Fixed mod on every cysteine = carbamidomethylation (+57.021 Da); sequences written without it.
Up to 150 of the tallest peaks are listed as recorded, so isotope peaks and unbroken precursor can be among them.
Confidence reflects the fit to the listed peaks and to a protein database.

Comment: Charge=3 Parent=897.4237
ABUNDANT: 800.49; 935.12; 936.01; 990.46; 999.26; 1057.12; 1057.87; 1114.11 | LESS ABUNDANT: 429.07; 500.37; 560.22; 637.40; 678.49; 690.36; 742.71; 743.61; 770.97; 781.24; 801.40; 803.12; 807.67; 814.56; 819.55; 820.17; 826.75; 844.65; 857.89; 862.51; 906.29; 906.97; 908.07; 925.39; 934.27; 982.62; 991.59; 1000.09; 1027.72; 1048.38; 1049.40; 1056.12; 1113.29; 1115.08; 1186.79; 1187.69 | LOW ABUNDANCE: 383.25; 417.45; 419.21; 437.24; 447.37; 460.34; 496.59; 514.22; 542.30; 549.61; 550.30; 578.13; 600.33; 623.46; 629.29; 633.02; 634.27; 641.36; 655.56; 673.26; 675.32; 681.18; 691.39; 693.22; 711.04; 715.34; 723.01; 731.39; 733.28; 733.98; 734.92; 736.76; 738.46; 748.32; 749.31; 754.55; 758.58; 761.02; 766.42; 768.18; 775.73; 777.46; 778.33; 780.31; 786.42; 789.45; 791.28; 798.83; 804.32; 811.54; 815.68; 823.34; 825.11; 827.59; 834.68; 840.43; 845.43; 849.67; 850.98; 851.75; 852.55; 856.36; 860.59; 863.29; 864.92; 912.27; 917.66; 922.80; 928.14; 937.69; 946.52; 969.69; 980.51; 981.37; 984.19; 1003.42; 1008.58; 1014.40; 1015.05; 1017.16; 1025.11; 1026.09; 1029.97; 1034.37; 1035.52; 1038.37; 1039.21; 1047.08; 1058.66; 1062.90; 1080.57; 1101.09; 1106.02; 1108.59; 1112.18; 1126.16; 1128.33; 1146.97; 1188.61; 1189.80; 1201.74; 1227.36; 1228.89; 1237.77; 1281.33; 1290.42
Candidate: ESTFLDEGPDDEQEVPLR[Label:13C(6)15N(4)]EHATR[Label:13C(6)15N(4)]
Conf.: 99%
PTMs: a heavy SILAC label on R18 and a heavy SILAC label on R23 | Formula: C100[13C]12H172N24[15N]8O44 | Calculated monoisotopic mass: 2689.2371 Da | Mass error: +4.5 ppm | Bond coverage: 8 of 22 | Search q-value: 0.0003 | Organism: Homo sapiens | Precursor neutral mass: 2689.249 Da | Order not shown by the fragments: E1-F4, P9-D10, D11-V15, P16-L17, R18-R23
Labelled peaks:
935.12	y16 2+
1057.12	y18 2+
990.46	y17-H2O 2+
999.26	y17 2+ or y8
800.49	y13 2+
1113.29	y19 2+
742.71	y12 2+ or y19 3+
906.29	y15 2+
500.37	y8 2+
1048.38	y18-H2O 2+ or y18-NH3 2+
693.22	b6
789.45	y6

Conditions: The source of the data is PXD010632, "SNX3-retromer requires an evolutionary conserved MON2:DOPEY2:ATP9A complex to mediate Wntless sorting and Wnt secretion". The sample derives from Homo sapiens. The protease used was trypsin. Recorded with CID fragmentation (instrument: LTQ Orbitrap Velos). Low-resolution MS/MS; allow 0.5 m/z on fragment masses.